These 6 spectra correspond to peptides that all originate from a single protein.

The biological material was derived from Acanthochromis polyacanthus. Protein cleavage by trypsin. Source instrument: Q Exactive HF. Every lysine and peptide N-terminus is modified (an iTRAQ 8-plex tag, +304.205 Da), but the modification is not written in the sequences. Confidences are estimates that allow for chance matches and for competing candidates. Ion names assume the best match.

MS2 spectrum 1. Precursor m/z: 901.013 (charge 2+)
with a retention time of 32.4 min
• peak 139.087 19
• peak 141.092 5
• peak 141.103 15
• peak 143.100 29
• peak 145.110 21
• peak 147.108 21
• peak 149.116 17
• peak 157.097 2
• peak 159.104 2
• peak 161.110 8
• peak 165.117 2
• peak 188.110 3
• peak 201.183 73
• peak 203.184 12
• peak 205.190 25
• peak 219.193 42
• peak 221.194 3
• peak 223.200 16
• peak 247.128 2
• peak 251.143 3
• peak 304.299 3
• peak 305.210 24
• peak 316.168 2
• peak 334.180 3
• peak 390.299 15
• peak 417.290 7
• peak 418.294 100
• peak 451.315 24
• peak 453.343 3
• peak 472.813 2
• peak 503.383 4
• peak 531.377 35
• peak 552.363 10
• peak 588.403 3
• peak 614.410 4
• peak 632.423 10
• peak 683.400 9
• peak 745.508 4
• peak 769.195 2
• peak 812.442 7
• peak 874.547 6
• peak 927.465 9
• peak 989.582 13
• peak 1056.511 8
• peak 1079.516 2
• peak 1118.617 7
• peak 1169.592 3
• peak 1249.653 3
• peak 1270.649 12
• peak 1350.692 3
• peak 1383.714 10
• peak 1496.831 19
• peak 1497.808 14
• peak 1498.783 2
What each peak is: 451.32 y_1, 552.36 y_2, 683.40 y_3, 812.44 y_4, 927.47 y_5, 1056.51 y_6, 1169.59 y_7, 1270.65 y_8, 1383.71 y_9, 418.29 b_1, 531.38 b_2, 632.42 b_3, 745.51 b_4, 874.55 b_5, 989.58 b_6, 1118.62 b_7, 1249.65 b_8, 1350.69 b_9, 614.41 b_3-H2O, 390.30 a_1, 503.38 a_2, 305.21 intact tag
Best hit: LITLEDEMTK, probability 0.99

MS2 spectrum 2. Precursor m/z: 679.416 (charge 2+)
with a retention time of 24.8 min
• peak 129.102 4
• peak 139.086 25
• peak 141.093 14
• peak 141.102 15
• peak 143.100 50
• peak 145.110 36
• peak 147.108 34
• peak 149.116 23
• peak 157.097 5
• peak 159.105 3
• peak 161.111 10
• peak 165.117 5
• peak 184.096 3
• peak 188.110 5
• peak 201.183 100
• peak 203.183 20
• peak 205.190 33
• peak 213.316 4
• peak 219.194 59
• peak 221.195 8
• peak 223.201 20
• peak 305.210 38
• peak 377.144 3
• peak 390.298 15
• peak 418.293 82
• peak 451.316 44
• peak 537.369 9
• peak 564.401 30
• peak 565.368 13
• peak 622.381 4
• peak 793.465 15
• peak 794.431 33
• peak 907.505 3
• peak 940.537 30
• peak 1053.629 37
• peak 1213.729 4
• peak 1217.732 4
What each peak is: 451.32 y_1, 564.40 y_2, 793.47 y_5, 940.54 y_6, 418.29 b_1, 565.37 b_2, 622.38 b_3, 794.43 b_5, 907.51 b_6, 390.30 a_1, 537.37 a_2, 377.14 internal FGGD, 305.21 intact tag
Best hit: IFGGDIK, probability 0.98

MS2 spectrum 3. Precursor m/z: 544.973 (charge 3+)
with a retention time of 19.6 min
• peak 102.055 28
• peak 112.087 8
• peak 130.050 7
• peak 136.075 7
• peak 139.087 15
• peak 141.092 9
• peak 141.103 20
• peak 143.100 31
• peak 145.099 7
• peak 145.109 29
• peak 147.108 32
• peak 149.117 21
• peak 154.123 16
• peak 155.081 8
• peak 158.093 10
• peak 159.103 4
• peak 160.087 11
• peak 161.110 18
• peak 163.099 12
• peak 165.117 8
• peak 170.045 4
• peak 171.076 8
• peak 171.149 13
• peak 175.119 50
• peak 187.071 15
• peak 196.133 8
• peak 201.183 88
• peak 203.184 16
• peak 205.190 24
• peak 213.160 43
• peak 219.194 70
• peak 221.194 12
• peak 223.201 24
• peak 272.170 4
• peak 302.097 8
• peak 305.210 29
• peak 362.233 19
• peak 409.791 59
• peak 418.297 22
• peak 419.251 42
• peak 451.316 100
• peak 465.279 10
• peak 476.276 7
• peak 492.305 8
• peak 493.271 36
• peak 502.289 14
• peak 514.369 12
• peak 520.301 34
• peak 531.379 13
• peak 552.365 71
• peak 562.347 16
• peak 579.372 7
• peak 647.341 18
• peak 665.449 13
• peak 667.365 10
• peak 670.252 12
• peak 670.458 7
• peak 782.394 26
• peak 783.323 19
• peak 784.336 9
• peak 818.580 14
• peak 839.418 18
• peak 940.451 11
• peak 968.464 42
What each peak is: 451.32 y_1, 552.37 y_2, 665.45 y_3, 419.25 b_1, 520.30 b_2, 667.37 b_3, 782.39 b_4, 839.42 b_5, 968.46 b_6, 502.29 b_2-H2O, 492.31 a_2, 302.10 internal DGE, 102.06 imm. E, 305.21 intact tag
Best hit: NTFDGELTK, probability 0.99

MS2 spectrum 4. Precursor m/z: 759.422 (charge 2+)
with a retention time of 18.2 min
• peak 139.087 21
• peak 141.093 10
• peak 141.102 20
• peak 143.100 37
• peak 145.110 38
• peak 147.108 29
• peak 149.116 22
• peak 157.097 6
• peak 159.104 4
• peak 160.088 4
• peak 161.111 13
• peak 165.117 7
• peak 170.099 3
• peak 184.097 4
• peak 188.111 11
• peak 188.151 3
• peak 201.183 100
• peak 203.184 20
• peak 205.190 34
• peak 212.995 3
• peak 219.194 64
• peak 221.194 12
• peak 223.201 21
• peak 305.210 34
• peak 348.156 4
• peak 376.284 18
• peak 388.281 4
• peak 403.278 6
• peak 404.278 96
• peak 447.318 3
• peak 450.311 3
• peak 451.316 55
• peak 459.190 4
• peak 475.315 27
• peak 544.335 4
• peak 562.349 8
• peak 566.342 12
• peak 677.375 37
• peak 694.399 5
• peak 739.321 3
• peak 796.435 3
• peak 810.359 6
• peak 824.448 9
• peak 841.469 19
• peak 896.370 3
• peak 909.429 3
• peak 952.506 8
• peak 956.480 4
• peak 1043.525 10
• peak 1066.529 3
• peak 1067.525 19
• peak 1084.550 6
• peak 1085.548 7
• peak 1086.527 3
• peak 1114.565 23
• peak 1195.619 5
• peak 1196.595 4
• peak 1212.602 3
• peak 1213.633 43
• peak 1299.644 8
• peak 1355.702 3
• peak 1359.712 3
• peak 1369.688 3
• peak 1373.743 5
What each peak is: 451.32 y_1, 566.34 y_2, 694.40 y_3, 841.47 y_4, 1043.53 y_6, 1114.57 y_7, 404.28 b_1, 475.32 b_2, 562.35 b_3, 677.38 b_4, 824.45 b_5, 952.51 b_6, 1067.53 b_7, 544.34 b_3-H2O, 376.28 a_1, 447.32 a_2, 305.21 intact tag
Best hit: VASDFQDK, probability 0.99

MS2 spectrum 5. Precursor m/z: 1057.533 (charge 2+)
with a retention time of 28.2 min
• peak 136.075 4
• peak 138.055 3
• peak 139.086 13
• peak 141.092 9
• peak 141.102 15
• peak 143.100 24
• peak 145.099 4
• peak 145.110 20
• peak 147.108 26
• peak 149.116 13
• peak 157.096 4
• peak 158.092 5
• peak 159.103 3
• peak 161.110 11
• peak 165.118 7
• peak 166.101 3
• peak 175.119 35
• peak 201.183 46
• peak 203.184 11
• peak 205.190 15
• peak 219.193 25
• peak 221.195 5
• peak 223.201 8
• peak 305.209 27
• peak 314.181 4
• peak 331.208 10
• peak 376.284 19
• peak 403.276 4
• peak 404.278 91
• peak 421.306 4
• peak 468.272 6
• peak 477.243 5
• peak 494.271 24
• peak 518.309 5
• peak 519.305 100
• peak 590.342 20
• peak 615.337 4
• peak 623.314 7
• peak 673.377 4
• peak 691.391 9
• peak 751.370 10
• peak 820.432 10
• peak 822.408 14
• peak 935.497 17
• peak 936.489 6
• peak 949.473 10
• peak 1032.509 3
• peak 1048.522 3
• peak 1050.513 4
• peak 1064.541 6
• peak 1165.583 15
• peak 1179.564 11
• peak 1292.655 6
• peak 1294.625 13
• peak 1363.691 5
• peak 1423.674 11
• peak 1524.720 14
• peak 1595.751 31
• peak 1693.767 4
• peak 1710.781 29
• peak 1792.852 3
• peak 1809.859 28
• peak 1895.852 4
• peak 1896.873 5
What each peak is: 175.12 y_1, 331.21 y_3, 494.27 y_4, 623.31 y_5, 751.37 y_6, 822.41 y_7, 935.50 y_8, 1064.54 y_9, 1165.58 y_10, 1294.63 y_11, 1423.67 y_12, 1524.72 y_13, 1595.75 y_14, 1710.78 y_15, 404.28 b_1, 519.31 b_2, 590.34 b_3, 691.39 b_4, 820.43 b_5, 949.47 b_6, 1050.51 b_7, 1179.56 b_8, 1292.66 b_9, 1363.69 b_10, 158.09 y_1-NH3, 314.18 y_3-NH3, 477.24 y_4-NH3, 1693.77 y_15-NH3, 673.38 b_4-H2O, 1032.51 b_7-H2O, 376.28 a_1, 1048.52 precursor-H2O²⁺, 157.10 internal GV, 136.08 imm. Y, 305.21 intact tag
Best hit: VDATEETELAQEYGVR, probability 0.99

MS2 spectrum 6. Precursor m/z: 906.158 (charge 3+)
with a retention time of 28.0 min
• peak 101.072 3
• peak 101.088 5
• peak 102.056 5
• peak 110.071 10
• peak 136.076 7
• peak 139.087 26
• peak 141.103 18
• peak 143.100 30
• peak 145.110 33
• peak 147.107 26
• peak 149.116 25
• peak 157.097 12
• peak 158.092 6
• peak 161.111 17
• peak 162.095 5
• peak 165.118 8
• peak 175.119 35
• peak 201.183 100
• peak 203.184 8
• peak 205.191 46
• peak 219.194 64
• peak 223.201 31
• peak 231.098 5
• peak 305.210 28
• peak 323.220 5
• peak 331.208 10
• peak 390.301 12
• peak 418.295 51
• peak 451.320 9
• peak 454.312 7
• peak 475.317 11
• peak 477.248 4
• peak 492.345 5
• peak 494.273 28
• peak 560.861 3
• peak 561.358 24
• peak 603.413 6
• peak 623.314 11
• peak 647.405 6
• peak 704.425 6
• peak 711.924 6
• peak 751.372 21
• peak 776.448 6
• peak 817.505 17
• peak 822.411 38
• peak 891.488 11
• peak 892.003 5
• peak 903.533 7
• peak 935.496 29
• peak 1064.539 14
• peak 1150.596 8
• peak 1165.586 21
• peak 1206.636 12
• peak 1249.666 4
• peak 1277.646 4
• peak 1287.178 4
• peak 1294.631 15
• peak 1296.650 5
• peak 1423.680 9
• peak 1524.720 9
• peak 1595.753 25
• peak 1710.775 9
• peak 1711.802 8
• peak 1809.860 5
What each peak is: 175.12 y_1, 331.21 y_3, 494.27 y_4, 623.31 y_5, 751.37 y_6, 822.41 y_7, 935.50 y_8, 1064.54 y_9, 1165.59 y_10, 1294.63 y_11, 1423.68 y_12, 1524.72 y_13, 1595.75 y_14, 1710.78 y_15, 1809.86 y_16, 418.30 b_1, 475.32 b_2, 454.31 b_3²⁺, 561.36 b_5²⁺, 647.41 b_7²⁺, 711.92 b_8²⁺, 776.45 b_9²⁺, 891.49 b_11²⁺, 158.09 y_1-NH3, 477.25 y_4-NH3, 390.30 a_1, 157.10 internal GV, 231.10 internal TE, 704.43 internal GKVD, 101.07 imm. Q, 102.06 imm. E, 136.08 imm. Y, 305.21 intact tag
Best hit: LGKVDATEETELAQEYGVR, probability 0.99

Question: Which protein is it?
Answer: Protein disulfide-isomerase (A0A3Q1E912).

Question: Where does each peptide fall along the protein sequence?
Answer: LGKVDATEETELAQEYGVR (78-96), VDATEETELAQEYGVR (81-96), NTFDGELTK (213-221), IFGGDIK (247-253), VASDFQDK (263-270), LITLEDEMTK (316-325).

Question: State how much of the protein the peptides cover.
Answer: The covered part amounts to 53 of 513 residues (10%).